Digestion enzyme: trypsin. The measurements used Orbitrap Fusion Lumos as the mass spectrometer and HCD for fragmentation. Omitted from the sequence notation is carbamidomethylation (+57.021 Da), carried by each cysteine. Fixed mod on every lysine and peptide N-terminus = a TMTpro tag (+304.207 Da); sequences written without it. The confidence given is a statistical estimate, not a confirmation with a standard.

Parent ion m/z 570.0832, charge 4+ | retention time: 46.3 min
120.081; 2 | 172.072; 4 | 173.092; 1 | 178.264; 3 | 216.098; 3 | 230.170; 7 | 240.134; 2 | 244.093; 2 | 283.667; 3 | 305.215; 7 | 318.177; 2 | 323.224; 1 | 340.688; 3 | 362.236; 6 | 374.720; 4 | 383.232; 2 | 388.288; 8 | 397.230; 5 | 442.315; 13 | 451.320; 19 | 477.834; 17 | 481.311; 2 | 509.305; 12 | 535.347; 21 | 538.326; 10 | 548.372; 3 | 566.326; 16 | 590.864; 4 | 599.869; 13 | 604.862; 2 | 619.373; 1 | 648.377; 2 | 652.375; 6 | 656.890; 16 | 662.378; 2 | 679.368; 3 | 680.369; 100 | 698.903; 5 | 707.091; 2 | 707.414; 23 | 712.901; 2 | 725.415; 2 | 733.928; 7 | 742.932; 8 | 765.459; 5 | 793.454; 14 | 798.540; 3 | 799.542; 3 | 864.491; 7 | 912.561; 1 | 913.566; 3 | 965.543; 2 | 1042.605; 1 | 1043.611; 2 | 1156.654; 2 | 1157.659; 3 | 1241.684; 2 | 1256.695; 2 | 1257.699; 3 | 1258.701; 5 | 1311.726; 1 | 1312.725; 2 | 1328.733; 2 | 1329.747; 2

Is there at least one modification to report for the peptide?
No modifications to list.

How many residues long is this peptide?
The peptide has 13 residues.

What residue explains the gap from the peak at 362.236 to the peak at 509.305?
Gap 147.069: phenylalanine (F), residue mass 147.068.

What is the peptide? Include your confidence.
GFGNIATNEDAKK
Conf.: 99%
Alternatives: none

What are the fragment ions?
120.081 (Imm-F); 172.072 (internal-GN); 173.092 (internal-AT); 216.098 (internal-TN); 244.093 (internal-NE); 305.215 (tag ion); 362.236 (b1); 442.315 (y2^2+); 451.320 (y1); 477.834 (y3^2+); 481.311 (a2); 509.305 (b2); 535.347 (y4^2+); 566.326 (b3); 590.864 (y5-H2O^2+); 599.869 (y5^2+); 619.373 (internal-DAK); 648.377 (y6-NH3^2+); 652.375 (a4); 656.890 (y6^2+); 680.369 (b4); 698.903 (y7-NH3^2+); 707.414 (y7^2+); 733.928 (y8-H2O^2+); 742.932 (y8^2+); 765.459 (a5); 793.454 (b5); 864.491 (b6); 965.543 (b7)